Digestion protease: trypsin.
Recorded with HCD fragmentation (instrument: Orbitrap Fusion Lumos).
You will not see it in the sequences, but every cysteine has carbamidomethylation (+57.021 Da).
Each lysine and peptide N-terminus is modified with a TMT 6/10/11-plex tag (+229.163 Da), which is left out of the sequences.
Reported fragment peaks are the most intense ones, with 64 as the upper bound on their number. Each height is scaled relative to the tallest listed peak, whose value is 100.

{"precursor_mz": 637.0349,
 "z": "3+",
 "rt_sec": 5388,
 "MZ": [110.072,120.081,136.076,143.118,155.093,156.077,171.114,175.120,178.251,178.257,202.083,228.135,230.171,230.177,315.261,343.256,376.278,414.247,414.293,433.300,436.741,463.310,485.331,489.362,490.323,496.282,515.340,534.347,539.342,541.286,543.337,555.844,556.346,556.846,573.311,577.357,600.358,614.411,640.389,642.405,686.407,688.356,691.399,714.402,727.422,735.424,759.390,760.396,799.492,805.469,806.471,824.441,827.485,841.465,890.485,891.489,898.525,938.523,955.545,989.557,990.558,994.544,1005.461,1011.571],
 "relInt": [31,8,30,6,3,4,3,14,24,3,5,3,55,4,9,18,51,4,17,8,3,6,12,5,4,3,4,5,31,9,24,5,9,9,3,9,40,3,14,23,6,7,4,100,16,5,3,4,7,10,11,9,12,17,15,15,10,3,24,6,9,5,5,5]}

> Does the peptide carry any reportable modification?
No, nothing to report.

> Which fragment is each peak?
376.278 = y1, 539.342 = y2, 640.389 = y3, 727.422 = y4, 841.465 = y5, 1011.571 = y7, 343.256 = b1, 414.293 = b2, 485.331 = b3, 600.358 = b4, 714.402 = b5, 827.485 = b6, 898.525 = b7, 955.545 = b8, 824.441 = y5-NH3, 994.544 = y7-NH3, 938.523 = b8-NH3, 315.261 = a1, 686.407 = a5, 799.492 = a6, 143.118 = int GL-CO, 171.114 = int GL, 202.083 = int NS, 228.135 = int NI, 136.076 = Y immonium, 230.171 = whole tag

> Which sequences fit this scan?
1. IAADNIAGLNSTYK - secure

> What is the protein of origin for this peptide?
FAD-dependent pyridine nucleotide-disulphide oxidoreductase (Dhaf_1505, B8FP32), residues 311 to 324.